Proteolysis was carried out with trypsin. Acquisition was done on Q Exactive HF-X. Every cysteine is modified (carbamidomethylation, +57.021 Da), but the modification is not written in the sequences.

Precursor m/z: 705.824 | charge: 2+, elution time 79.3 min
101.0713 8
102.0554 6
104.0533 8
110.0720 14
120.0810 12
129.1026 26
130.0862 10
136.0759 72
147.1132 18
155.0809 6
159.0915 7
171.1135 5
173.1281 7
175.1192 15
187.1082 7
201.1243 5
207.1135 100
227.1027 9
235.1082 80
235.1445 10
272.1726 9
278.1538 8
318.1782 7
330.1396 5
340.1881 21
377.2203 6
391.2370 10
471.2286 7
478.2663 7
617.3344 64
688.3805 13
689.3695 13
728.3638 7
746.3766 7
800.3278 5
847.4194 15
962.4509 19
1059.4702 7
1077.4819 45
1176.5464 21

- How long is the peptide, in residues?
  Peptide length = 12 residues.

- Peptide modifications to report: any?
  No, there is none to report.

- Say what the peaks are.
  immonium E = 102.0554, immonium M = 104.0533, y1-H2O = 129.1026, y1-NH3 = 130.0862, immonium Y = 136.0759, y1 = 147.1132, a2 = 207.1135, int(EP) = 227.1027, b2 = 235.1082, y2 = 278.1538, int(PEL) = 340.1881, y3 = 391.2370, int(PELM) = 471.2286, y5 = 617.3344, y6-H2O = 728.3638, y6 = 746.3766, y7 = 847.4194, y8 = 962.4509, y9-H2O = 1059.4702, y9 = 1077.4819, y10 = 1176.5464

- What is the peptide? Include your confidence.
  AYVDDTEPELMK
Posterior probability: 99%

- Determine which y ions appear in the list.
  y1, y2, y3, y5, y6, y7, y8, y9 and y10.

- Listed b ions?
  b2.